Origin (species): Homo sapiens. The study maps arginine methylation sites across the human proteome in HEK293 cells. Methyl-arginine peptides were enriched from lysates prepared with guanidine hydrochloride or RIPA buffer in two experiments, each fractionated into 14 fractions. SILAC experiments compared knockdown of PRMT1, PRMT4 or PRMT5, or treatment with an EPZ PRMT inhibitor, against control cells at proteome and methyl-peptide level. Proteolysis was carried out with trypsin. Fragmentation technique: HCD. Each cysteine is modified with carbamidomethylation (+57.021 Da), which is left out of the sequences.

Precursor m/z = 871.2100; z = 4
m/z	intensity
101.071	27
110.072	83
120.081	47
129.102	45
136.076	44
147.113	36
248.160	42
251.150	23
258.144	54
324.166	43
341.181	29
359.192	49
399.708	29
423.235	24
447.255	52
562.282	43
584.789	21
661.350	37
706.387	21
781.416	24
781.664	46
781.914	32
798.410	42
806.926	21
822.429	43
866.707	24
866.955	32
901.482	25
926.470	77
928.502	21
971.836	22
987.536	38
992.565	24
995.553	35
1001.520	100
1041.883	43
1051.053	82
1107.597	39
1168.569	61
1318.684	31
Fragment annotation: 147.113: y(1); 248.160: y(2); 447.255: y(4); 562.282: y(5); 661.350: y(6); 798.410: y(7); 399.708: y(7)(2+); 926.470: y(9); 1168.569: y(11); 584.789: y(11)(2+); 258.144: b(3); 359.192: b(4); 706.387: b(7); 901.482: b(17)(2+); 1001.520: b(19)(2+); 1051.053: b(20)(2+); 1107.597: b(21)(2+); 129.102: y(1)-H2O; 341.181: b(4)-H2O; 866.707: precursor-NH3(4+); 251.150: int LH; 101.071: imm. Q; 110.072: imm. H; 866.955: precursor-NH3(4+) iso1
Likeliest peptide: SGLTPLHLAAQEDRVNVAEVLVNQGAHVDAQTK with an M+1 precursor (0.90)
Mods: none; Chemical formula: C149H246N46O50; Theoretical neutral mass: 3479.8121 Da; Share of listed intensity explained: 67%; Organism: Homo sapiens; Neutral mass: 3480.811 Da (M+1 peak)